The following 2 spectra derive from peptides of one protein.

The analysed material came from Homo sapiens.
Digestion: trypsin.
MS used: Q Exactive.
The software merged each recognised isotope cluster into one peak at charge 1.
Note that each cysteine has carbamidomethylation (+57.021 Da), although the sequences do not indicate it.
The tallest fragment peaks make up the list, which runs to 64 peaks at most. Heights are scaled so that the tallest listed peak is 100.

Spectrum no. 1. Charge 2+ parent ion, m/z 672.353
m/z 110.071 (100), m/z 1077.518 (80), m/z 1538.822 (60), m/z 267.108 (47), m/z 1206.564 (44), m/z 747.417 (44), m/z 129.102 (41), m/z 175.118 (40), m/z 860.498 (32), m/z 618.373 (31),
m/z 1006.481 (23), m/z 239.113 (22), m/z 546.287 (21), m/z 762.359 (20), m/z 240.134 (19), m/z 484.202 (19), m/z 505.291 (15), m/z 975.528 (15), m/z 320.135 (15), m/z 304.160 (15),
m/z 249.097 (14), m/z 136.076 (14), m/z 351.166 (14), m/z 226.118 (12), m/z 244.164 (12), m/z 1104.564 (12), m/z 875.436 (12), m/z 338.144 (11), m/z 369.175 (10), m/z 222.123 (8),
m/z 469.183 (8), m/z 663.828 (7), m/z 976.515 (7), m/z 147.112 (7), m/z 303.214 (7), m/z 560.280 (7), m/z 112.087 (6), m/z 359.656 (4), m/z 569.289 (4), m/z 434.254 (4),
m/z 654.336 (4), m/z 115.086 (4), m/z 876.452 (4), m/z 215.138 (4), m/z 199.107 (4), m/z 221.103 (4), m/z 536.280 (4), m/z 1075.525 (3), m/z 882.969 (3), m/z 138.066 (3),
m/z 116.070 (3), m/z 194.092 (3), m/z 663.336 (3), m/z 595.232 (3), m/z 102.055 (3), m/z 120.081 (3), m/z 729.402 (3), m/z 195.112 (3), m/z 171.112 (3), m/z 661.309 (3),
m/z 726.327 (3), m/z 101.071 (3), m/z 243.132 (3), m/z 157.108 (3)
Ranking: {"(-17.03)-QKEDLELAMKR": "firm, 99%"}
Matched peaks:
101.071: immonium Q
102.055: immonium E
112.087: immonium R-NH3
157.108: y1-H2O
175.118: y1
222.123: b2-H2O
240.134: b2
303.214: y2
351.166: b3-H2O
369.175: b3
434.254: y3
484.202: b4
505.291: y4
618.373: y5
726.327: b6
729.402: y6-H2O
747.417: y6
860.498: y7
975.528: y8
1104.564: y9

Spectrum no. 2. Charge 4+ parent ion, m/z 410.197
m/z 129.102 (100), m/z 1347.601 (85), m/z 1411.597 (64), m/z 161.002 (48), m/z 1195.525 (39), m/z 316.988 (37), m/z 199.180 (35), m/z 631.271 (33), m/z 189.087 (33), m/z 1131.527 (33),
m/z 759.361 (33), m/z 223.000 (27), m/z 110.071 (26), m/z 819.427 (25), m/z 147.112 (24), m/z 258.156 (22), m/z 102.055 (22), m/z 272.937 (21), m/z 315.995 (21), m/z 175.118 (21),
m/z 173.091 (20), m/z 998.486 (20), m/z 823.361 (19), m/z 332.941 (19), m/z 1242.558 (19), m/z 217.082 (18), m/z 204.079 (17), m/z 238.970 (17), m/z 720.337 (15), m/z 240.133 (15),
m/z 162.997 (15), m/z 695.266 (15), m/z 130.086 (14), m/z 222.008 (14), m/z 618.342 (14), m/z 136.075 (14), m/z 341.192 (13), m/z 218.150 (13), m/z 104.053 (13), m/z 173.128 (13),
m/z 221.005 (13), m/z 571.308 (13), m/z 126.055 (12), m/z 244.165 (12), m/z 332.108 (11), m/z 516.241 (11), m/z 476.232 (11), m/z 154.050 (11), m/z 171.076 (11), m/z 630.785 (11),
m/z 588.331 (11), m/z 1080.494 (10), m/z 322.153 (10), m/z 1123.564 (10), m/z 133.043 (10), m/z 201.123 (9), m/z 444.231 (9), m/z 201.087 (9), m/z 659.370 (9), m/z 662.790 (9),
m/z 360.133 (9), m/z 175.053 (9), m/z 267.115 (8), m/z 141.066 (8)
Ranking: {"IISEDEKKDEEM(+15.99)R": "firm, 99%"}
Matched peaks:
102.055: immonium E
104.053: immonium M
175.118: y1
199.180: a2
258.156: y2-CH4SO
322.153: y2
444.231: y7-CH4SO++
476.232: y7++
516.241: y4-CH4SO
630.785: y10-CH4SO++
631.271: y5-CH4SO
662.790: y10++
695.266: y5
759.361: y6-CH4SO
823.361: y6
1080.494: y8
1131.527: y9-CH4SO
1195.525: y9
1347.601: y11-CH4SO
1411.597: y11

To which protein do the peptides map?
Serine/threonine-protein kinase 10 (STK10, O94804).

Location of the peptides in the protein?
IISEDEKKDEEMR (547-559), QKEDLELAMKR (702-712).

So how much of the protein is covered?
Covered: 24 of 968 residues = 2%.